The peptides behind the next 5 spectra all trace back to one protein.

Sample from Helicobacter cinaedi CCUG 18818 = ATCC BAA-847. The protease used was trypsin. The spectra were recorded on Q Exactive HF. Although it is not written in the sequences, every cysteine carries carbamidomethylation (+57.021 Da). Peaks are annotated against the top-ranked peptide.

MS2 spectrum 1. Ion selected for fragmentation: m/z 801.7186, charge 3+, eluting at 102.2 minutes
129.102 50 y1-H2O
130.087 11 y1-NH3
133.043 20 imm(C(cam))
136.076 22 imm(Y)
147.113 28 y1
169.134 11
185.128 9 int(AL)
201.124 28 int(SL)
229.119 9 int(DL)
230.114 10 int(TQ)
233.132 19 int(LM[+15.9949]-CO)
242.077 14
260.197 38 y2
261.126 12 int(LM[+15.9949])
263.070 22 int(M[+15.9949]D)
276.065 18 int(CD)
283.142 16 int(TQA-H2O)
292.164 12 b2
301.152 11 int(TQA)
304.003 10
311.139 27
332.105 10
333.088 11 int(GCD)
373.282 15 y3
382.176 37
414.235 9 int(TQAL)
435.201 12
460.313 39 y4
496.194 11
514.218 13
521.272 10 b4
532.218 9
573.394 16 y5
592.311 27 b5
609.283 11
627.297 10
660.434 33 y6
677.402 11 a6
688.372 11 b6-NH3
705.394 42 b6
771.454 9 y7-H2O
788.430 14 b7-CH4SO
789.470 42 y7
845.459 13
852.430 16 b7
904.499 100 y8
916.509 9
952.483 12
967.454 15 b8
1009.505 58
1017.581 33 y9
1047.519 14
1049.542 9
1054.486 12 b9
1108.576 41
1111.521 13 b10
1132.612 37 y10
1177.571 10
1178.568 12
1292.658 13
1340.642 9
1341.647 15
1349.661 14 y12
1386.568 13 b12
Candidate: KYTQALM[+15.9949]DSGCDLDESLSILK, 99%

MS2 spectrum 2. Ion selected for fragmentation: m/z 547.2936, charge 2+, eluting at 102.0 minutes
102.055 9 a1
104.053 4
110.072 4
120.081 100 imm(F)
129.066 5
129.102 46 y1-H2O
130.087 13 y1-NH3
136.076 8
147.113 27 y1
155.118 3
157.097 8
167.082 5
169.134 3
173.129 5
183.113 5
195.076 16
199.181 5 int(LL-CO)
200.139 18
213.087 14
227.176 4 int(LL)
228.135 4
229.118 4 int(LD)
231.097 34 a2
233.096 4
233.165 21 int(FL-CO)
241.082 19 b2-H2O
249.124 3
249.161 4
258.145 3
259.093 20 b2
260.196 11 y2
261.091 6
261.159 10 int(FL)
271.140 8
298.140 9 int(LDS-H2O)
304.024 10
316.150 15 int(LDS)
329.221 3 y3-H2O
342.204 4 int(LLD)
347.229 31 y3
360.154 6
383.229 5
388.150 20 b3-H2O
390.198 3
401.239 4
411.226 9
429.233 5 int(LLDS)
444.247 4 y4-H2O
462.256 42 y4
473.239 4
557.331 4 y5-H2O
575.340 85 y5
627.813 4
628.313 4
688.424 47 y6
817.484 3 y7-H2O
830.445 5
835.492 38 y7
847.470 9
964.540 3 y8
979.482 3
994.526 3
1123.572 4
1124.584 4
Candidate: EEFLLDSLK, 99%

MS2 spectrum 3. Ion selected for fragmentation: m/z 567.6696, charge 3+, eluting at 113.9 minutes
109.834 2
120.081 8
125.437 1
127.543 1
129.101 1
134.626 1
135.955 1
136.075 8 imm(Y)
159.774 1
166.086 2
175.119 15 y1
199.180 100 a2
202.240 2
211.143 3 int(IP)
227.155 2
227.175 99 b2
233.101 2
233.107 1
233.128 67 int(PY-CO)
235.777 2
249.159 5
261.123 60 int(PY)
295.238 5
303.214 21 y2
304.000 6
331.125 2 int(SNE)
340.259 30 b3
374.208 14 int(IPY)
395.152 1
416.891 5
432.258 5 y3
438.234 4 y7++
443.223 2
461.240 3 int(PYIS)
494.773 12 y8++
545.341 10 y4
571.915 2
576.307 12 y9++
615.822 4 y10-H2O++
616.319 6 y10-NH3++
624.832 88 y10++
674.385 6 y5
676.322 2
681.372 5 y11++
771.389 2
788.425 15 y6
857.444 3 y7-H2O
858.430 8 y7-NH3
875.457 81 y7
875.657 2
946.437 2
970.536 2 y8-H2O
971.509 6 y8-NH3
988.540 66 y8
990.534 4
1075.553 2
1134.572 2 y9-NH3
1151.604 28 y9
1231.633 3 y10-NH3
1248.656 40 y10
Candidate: ILLIPYISNELEKR, 99%

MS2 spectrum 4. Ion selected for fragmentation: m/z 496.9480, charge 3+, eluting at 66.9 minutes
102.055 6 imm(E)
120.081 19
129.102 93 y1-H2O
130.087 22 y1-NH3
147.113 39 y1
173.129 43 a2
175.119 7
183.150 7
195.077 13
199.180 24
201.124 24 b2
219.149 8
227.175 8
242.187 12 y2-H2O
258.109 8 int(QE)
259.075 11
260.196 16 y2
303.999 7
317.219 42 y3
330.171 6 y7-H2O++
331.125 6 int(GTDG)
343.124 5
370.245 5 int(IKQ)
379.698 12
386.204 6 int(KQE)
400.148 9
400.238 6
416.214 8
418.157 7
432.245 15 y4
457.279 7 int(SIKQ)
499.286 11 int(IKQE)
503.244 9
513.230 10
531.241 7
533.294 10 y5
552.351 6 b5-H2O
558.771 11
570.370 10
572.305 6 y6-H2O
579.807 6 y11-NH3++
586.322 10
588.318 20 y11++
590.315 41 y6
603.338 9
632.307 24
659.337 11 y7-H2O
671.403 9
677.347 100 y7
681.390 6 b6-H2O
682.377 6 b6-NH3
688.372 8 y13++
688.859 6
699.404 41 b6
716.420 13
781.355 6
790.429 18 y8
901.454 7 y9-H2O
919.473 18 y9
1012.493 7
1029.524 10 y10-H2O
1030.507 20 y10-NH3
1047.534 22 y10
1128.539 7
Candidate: LSIKQELSGTDGIK, 99%

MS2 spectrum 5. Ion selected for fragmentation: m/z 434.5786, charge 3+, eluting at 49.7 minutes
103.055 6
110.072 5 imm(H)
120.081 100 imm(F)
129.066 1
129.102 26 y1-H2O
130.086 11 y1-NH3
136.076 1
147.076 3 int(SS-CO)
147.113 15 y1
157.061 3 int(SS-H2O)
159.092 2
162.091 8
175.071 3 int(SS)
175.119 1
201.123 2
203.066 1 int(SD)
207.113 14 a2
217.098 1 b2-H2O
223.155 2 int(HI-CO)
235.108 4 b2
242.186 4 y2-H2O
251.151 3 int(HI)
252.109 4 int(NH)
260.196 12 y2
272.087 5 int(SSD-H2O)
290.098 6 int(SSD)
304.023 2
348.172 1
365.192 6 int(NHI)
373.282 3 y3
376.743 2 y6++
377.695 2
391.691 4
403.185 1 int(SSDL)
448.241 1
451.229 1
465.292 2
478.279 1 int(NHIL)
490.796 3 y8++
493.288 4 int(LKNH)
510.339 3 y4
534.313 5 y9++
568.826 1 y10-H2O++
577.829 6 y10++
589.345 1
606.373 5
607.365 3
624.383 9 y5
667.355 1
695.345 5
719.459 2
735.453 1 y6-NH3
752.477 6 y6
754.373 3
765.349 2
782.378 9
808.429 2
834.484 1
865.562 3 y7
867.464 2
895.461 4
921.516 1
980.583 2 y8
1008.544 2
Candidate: FSSDLKNHILK, 99%

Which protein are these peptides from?
ATP synthase subunit delta (atpH, A0AAI8MMW3).

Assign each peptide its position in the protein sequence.
KYTQALMDSGCDLDESLSILK (8-28), EEFLLDSLK (54-62), ILLIPYISNELEKR (81-94), LSIKQELSGTDGIK (132-145), FSSDLKNHILK (162-172).

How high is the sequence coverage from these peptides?
Coverage: 69 of 174 residues, 40%.